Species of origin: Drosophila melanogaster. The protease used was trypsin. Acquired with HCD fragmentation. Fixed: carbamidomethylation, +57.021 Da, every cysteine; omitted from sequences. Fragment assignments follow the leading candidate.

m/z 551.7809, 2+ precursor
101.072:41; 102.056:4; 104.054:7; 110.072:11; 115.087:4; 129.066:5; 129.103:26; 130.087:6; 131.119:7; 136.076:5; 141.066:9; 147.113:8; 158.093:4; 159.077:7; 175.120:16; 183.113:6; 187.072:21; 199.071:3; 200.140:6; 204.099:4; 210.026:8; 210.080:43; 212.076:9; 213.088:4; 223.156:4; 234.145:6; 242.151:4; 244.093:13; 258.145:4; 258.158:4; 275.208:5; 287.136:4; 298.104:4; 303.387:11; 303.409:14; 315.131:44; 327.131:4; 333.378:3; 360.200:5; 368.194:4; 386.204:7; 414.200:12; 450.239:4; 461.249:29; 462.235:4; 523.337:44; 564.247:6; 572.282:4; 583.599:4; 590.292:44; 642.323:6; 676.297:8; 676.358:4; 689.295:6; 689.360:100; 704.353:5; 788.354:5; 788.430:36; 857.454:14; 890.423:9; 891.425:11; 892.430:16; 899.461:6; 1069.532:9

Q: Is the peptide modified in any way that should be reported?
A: Negative.

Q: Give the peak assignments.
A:
175.12 y1 +R
360.20 y3 +NA
461.25 y4 +T
590.29 y5 +E
689.36 y6 +V
788.43 y7 +V
187.07 b2 +AD
315.13 b3 +Q
414.20 b4 +V
158.09 y1-NH3
572.28 y5-H2O
386.20 y7-NH3++
899.46 y8-NH3
450.24 y8-NH3++
298.10 b3-NH3
159.08 a2
287.14 a3
244.09 internal DQ
101.07 imm Q
102.06 imm E

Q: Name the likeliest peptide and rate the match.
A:
  ADQVVETNAR	very strong

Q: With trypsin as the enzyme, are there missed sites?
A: No, none.

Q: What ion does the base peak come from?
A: mz=689.360; ion=y6; description=the last 6 residues (VETNAR), charge 1+

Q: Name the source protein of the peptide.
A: LD27581p (Syx13, Q9VU45), residues 160 to 169.